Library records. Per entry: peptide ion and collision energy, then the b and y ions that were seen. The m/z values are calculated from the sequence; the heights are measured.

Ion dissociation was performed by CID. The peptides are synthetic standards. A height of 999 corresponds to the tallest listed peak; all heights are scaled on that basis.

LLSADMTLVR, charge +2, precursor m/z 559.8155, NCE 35
175.12 20 y1
227.18 170 b2
274.19 50 y2
314.21 30 b3
367.70 40 y6++
385.24 10 b4
387.27 50 y3
446.73 50 y8++
488.32 70 y4
500.27 40 b5
503.27 30 y9++
619.36 70 y5
631.31 30 b6
732.36 20 b7
734.39 150 y6
805.42 100 y7
845.44 20 b8
892.46 999 y8
944.51 30 b9
1005.54 20 y9

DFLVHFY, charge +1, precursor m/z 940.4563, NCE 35
329.15 30 y2
376.19 50 b3
466.21 350 y3
475.26 40 b4
565.28 70 y4
612.31 500 b5
678.36 40 y5
759.38 999 b6
825.43 110 y6

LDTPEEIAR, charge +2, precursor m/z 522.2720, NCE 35
175.12 40 y1
229.12 300 b2
246.16 130 y2
330.17 500 b3
357.69 180 y6++
359.24 80 y3
408.22 949 y7++
465.73 20 y8++
488.28 80 y4
556.26 30 b5
617.33 40 y5
685.30 50 b6
714.38 999 y6
798.39 60 b7
815.43 579 y7
869.43 40 b8
930.45 50 y8

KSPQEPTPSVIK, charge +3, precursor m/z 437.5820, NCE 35
130.60 83 y2++
147.11 83 y1
157.10 83 b3++
216.13 125 b2
221.13 83 b4++
260.20 83 y2
272.18 291 y5++
285.65 583 b5++
313.19 42 b3
371.23 999 y7++
384.70 500 b7++
441.25 208 b4
543.35 458 y5
548.31 83 y10++
570.29 666 b5
582.82 833 b11++
741.45 416 y7
768.39 125 b7

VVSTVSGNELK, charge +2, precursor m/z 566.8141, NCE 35
199.14 240 b2
260.20 60 y2
286.18 60 b3
324.17 10 y6++
373.71 20 y7++
387.22 80 b4
389.24 30 y3
424.23 10 y8++
467.75 390 y9++
486.29 300 b5
503.28 60 y4
517.28 30 y10++
560.30 370 y5
573.32 20 b6
630.35 40 b7
647.34 779 y6
744.39 20 b8
746.40 170 y7
847.45 130 y8
873.43 40 b9
934.48 999 y9
986.52 80 b10
1033.55 20 y10

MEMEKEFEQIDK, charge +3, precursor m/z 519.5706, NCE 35
188.12 40 y3++
261.09 170 b2
262.14 40 y2
375.22 20 y3
389.66 20 b6++
390.20 20 y6++
392.13 10 b3
463.19 10 b7++
503.28 250 y4
583.29 110 y9++
591.74 20 b9++
632.33 40 y5
649.27 999 b5
705.80 60 b11++
713.33 859 y11++
778.31 10 b6
779.39 40 y6
908.44 20 y7
925.38 10 b7

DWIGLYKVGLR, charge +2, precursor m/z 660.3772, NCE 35
302.11 300 b2
345.22 120 y3
368.23 20 y6++
415.20 40 b3
424.77 30 y7++
444.29 240 y4
453.28 260 y8++
472.22 140 b4
509.82 579 y9++
572.39 230 y5
573.32 60 b10++
585.30 100 b5
602.86 739 y10++
735.45 509 y6
748.37 50 b6
848.54 160 y7
905.56 999 y8
975.53 80 b8
1018.64 210 y9
1032.55 10 b9
1145.64 30 b10

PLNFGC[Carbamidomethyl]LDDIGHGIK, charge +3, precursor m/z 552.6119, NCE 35
211.14 80 b2
227.64 20 y4++
312.70 70 y6++
317.22 30 y3
325.19 60 b3
370.21 40 y7++
427.72 50 y8++
454.28 50 y4
472.26 50 b4
484.26 50 y9++
511.30 200 y5
529.28 30 b5
564.28 20 y10++
592.79 150 y11++
624.38 70 y6
666.32 150 y12++
670.31 50 b12++
689.31 100 b6
698.82 40 b13++
723.35 999 y13++
739.41 70 y7
755.36 60 b14++
779.89 230 y14++
802.39 10 b7
854.44 110 y8
917.42 30 b8
967.52 40 y9
1032.45 90 b9
1184.57 10 y11

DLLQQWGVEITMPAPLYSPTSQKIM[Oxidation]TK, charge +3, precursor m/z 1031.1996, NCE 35
342.20 20 b3
426.24 10 y7++
470.26 30 b4
525.29 20 y9++
568.80 50 y10++
598.32 60 b5
636.37 10 y5
650.33 20 y11++
755.40 140 y13++
764.43 10 y6
784.40 180 b6
790.92 30 y14++
839.45 639 y15++
841.42 70 b7
851.47 20 y7
904.97 400 y16++
940.49 170 b8
952.51 30 y8
955.49 739 y17++
1012.03 420 y18++
1049.57 30 y9
1069.53 70 b9
1076.56 679 y19++
1126.09 170 y20++
1136.60 40 y10
1154.60 999 y21++
1182.62 130 b10
1247.64 639 y22++
1283.66 90 b11
1299.66 20 y11
1311.67 260 y23++
1375.70 90 y24++
1414.70 60 b12
1509.80 20 y13
1582.79 10 b14
1677.89 30 y15

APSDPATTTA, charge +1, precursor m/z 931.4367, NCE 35
371.16 90 b4
393.20 10 y4
468.21 90 b5
539.25 230 b6
561.29 999 y6
640.29 689 b7
676.31 110 y7
741.34 889 b8
763.35 20 y8
842.39 779 b9
860.40 160 y9

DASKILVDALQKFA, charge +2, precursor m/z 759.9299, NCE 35
237.12 40 y2
274.10 20 b3
365.22 170 y3
402.20 100 b4
457.25 20 b9++
493.28 80 y4
513.80 60 b10++
515.28 300 b5
606.36 90 y5
623.38 110 y11++
628.37 400 b6
641.87 100 b12++
666.90 120 y12++
677.40 460 y6
702.42 260 y13++
715.41 999 b13++
727.43 569 b7
792.43 390 y7
842.46 450 b8
891.49 340 y8
913.50 210 b9
1004.58 509 y9
1026.58 330 b10
1117.66 300 y10
1154.64 649 b11
1245.76 10 y11
1282.74 180 b12
1332.79 10 y12

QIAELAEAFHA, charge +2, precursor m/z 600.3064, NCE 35
227.11 106 y2
242.15 64 b2
313.19 42 b3
374.18 85 y3
442.23 85 b4
444.22 42 y8++
445.22 319 y4
479.74 85 y9++
555.31 999 b5
574.26 276 y5
626.35 42 b6
645.30 638 y6
755.39 64 b7
758.38 489 y7
826.43 42 b8
887.43 128 y8
958.46 340 y9
973.50 42 b9

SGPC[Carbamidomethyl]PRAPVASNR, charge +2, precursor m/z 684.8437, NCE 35
242.11 62 b3
289.16 62 y2
357.70 62 y7++
376.19 94 y3
402.14 156 b4
412.20 125 b8++
435.75 62 y8++
447.23 156 y4
461.73 62 b9++
484.28 437 y9++
497.25 62 b10++
499.20 62 b5
540.77 62 b11++
546.30 62 y5
597.79 31 b12++
612.82 281 y11++
641.33 406 y12++
643.35 999 y6
655.30 562 b6
714.39 780 y7
726.34 281 b7
823.39 62 b8
922.46 562 b9
967.54 62 y9
993.49 593 b10
1080.53 187 b11
1194.57 562 b12